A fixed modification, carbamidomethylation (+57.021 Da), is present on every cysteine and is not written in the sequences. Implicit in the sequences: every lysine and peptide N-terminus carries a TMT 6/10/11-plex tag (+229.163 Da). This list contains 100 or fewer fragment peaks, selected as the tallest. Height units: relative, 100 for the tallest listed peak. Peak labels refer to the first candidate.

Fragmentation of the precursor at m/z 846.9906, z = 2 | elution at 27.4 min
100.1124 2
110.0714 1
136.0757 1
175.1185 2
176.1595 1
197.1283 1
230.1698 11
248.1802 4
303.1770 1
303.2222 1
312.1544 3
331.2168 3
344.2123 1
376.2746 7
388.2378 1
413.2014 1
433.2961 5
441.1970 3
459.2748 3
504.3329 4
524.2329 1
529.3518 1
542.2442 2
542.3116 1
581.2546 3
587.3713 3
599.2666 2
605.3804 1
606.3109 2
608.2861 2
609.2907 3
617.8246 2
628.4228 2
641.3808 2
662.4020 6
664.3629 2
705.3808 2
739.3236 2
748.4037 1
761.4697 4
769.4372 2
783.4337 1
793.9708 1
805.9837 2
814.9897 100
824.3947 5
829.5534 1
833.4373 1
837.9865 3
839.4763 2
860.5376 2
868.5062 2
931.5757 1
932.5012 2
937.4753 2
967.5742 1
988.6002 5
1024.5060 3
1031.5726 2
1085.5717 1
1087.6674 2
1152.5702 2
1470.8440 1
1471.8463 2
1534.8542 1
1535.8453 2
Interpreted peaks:
  376.2746 y1 +K
  433.2961 y2 +G
  504.3329 y3 +A
  605.3804 y4 +T
  662.4020 y5 +G
  761.4697 y6 +V
  860.5376 y7 +V
  931.5757 y8 +A
  988.6002 y9 +G
  1087.6674 y10 +V
  331.2168 b1 +T
  388.2378 b2 +G
  459.2748 b3 +A
  606.3109 b4 +M[+15.9949]
  705.3808 b5 +V
  833.4373 b7 +GA
  932.5012 b8 +V
  1031.5726 b9 +V
  587.3713 y4-18
  542.3116 b4-64
  641.3808 b5-64
  769.4372 b7-64
  868.5062 b8-64
  967.5742 b9-64
  303.2222 a1
  814.9897 prec-64^2
  837.9865 prec-18^2
  230.1698 tag ion
Putative IDs:
  TGAM[+15.9949]VGAVVGTAGK (0.99)
PTMs: oxidation on M4; Formula: C67[13C]8H131N17[15N]2O22S; Precursor error: +1.2 ppm; Intensity explained: 72%; Bonds covered: 13 of 13; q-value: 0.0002; Source protein: UPF0173 metal-dependent hydrolase E8L03_19450 (E8L03_19450, A0ABX6NJV4); Location: 67-80; Protein's organism: Oceanidesulfovibrio marinus; Measured neutral mass: 1691.967 Da

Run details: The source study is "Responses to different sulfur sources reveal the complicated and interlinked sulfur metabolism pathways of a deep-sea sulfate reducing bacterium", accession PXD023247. The sample originates from Oceanidesulfovibrio marinus. Sample conditions: run type: fraction series; strain: CS1; material: cells. The protein sample was treated with trypsin for digestion. The spectra come from Q Exactive Plus, and fragmentation was by HCD.